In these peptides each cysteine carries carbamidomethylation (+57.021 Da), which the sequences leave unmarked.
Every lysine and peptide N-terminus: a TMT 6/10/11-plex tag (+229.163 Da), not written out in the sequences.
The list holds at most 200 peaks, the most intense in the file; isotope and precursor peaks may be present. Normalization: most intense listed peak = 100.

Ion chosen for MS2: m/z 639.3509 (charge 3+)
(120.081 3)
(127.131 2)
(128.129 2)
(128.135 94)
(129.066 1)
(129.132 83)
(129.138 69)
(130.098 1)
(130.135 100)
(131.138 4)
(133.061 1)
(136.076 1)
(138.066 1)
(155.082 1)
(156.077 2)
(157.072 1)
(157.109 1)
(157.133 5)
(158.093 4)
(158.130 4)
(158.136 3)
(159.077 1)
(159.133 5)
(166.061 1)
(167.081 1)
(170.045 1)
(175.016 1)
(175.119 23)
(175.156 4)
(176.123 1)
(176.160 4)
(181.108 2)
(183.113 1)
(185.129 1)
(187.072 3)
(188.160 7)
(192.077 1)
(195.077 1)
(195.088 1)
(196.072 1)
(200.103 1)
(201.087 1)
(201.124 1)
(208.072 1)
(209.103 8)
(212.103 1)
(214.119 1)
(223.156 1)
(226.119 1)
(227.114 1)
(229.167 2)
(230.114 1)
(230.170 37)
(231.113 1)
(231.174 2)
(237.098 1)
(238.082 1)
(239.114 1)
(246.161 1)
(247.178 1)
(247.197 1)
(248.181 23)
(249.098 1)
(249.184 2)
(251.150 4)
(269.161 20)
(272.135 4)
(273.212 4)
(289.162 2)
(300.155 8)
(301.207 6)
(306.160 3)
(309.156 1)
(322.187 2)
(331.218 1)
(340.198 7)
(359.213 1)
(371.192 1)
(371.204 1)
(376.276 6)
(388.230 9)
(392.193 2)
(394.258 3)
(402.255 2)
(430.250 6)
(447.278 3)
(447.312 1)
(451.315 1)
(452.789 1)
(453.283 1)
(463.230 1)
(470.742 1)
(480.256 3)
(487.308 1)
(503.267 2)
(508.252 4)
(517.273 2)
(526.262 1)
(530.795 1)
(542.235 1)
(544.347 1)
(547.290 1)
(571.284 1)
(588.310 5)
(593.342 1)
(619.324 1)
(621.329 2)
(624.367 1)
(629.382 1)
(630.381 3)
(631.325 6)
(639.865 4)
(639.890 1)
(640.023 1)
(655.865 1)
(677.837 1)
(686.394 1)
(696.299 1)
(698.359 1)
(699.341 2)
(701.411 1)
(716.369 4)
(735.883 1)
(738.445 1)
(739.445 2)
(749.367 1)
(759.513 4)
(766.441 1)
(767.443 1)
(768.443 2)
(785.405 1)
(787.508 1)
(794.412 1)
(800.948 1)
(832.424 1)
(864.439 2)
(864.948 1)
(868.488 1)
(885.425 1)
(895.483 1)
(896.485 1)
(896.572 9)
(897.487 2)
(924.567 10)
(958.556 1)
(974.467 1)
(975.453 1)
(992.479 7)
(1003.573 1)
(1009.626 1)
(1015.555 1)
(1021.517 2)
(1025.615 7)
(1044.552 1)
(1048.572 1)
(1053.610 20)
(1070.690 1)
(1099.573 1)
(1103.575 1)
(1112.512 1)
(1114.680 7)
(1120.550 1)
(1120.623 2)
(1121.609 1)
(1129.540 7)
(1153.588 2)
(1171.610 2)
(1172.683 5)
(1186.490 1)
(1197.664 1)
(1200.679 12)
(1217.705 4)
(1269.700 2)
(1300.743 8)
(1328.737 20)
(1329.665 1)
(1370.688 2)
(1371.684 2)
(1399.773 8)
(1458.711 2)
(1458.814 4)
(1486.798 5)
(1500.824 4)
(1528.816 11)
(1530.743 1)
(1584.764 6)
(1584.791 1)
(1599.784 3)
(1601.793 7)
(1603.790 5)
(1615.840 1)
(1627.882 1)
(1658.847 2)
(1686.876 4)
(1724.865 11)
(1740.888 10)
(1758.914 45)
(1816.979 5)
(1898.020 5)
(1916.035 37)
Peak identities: 175.119 -> y1, 289.162 -> y2, 388.230 -> y3, 517.273 -> y4, 588.310 -> y5, 716.369 -> y6, 992.479 -> y8, 1129.540 -> y9, 1486.798 -> y10, 1615.840 -> y11, 301.207 -> b1, 430.250 -> b2, 787.508 -> b3, 394.258 -> b3++, 924.567 -> b4, 1053.610 -> b5, 1200.679 -> b6, 1328.737 -> b7, 1399.773 -> b8, 1528.816 -> b9, 1627.882 -> b10, 157.109 -> y1-H2O, 158.093 -> y1-NH3, 272.135 -> y2-NH3, 371.204 -> y3-NH3, 571.284 -> y5-NH3, 698.359 -> y6-H2O, 699.341 -> y6-NH3, 974.467 -> y8-H2O, 975.453 -> y8-NH3, 1112.512 -> y9-NH3, 655.865 -> b7-H2O++, 273.212 -> a1, 402.255 -> a2, 759.513 -> a3, 896.572 -> a4, 1025.615 -> a5, 1172.683 -> a6, 1300.743 -> a7, 1500.824 -> a9, 1916.035 -> precursor, 300.155 -> AEV internal, 542.235 -> HEFQ internal, 624.367 -> EKH internal, 120.081 -> imm F, 230.170 -> intact tag, 127.131 -> reporter, 128.129 -> reporter, 128.135 -> reporter, 129.132 -> reporter, 129.138 -> reporter, 130.135 -> reporter, 131.138 -> reporter, 176.123 -> y1 isotope, 231.174 -> intact tag isotope
Best hit: AEKHEFQAEVNR (99%)
PTMs: only the fixed ones
Chemical formula: C78[13C]8H136N22[15N]2O25
Precursor error: -0.5 ppm
Intensity explained: 65%
Cleavages seen: 11 of 11
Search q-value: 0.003
Order taken from the database: none

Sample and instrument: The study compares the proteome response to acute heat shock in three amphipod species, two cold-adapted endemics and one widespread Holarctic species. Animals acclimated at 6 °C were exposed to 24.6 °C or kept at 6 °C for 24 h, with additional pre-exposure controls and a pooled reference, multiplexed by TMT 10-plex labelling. Sample details: organism: Eulimnogammarus verrucosus; material: whole body; mixed conditions: heat shock (24.6 °C, 24 h), control 6 °C before and after exposition, pooled reference. Proteolysis was carried out with trypsin. Note that the instrument was Q Exactive. Multiply charged fragments may be listed at their singly charged m/z, since the data were charge-deconvoluted.